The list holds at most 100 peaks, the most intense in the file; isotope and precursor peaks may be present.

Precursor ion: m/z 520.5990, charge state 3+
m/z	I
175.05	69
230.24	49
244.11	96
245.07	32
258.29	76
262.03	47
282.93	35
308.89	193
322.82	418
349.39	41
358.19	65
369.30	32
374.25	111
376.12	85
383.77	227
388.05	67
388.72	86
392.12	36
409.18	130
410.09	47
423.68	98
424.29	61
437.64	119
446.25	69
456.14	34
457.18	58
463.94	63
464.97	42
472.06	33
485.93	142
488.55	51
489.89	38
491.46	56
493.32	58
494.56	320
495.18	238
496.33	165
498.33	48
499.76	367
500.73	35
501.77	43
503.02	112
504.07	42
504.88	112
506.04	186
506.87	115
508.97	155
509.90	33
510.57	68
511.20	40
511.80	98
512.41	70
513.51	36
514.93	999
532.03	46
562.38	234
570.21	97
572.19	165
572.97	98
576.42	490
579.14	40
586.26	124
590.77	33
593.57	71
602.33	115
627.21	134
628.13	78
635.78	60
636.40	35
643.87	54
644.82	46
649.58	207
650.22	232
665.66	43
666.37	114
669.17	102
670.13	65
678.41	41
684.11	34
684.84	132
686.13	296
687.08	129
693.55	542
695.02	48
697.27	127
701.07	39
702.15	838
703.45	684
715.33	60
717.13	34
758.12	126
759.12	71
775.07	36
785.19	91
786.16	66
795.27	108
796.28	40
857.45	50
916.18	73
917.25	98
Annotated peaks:
175.05 → y1
244.11 → y2-H2O
262.03 → y2
322.82 → b3²⁺
358.19 → a1
409.18 → y3
410.09 → y3+i
437.64 → b5²⁺
494.56 → b6²⁺
572.19 → y4
576.42 → b7²⁺
627.21 → b3-NH3
650.22 → b8²⁺
686.13 → y5
687.08 → y5+i
693.55 → b9²⁺
785.19 → y6
916.18 → y7
Candidates:
- (+229.16)-REEMVNYFSR (prob. 99%)
Monoisotopic mass: 1558.7765 Da; Precursor mass error: -0.9 ppm; Intensity explained: 27%; Bonds covered: 7 of 9; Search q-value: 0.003; Species: Mus musculus; Residues whose order the peaks leave open: R1-E3

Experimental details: The sample was obtained from Mus musculus. The proteins were cleaved with trypsin. The experiment used CID for fragmentation. Fragment tolerance: 0.5 m/z.